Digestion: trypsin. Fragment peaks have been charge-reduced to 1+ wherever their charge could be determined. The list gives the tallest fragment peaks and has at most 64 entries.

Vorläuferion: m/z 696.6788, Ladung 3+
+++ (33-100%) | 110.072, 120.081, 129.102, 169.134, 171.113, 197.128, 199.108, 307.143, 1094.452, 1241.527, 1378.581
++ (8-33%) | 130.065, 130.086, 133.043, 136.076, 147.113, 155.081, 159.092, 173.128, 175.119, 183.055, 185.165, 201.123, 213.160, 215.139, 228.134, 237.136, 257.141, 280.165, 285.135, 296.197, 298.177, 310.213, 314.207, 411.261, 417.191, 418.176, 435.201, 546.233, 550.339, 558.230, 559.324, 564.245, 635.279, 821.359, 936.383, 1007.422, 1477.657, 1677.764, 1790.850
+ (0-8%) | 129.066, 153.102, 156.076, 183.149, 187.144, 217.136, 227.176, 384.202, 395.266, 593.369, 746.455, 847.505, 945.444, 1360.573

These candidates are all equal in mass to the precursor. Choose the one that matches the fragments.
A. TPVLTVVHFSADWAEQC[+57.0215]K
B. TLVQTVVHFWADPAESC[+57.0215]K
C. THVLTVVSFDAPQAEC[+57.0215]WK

Option: A; peptide: TPVLTVVHFSADWAEQC[+57.0215]K.

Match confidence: secure, 99%
Identified fragments: 110.072 [imm(H)], 120.081 [imm(F)], 129.102 [y1-H2O+], 130.086 [y1-NH3+], 133.043 [imm(C(cam))], 147.113 [y1+], 159.092 [imm(W)], 169.134 [int PV-CO], 171.113 [a2+], 173.128 [int TV-CO], 185.165 [int VL-CO], 187.144 [int LT-CO], 197.128 [int PV], 199.108 [b2+], 201.123 [int TV], 213.160 [int VL], 215.139 [int LT], 237.136 [int VH], 257.141 [int HF-CO], 280.165 [b3-H2O+], 285.135 [int HF], 296.197 [int VLT-H2O], 298.177 [b3+], 307.143 [y2+], 310.213 [int PVL], 314.207 [int VLT], 384.202 [int VHF], 411.261 [b4+], 417.191 [y3-H2O+], 418.176 [y3-NH3+], 435.201 [y3+], 546.233 [y4-H2O+], 564.245 [y4+], 593.369 [b6-H2O+], 635.279 [y5+], 821.359 [y6+], 847.505 [b8+], 936.383 [y7+], 1007.422 [y8+], 1094.452 [y9+], 1241.527 [y10+], 1360.573 [y11-H2O+], 1378.581 [y11+], 1477.657 [y12+], 1677.764 [y14+], 1790.850 [y15+]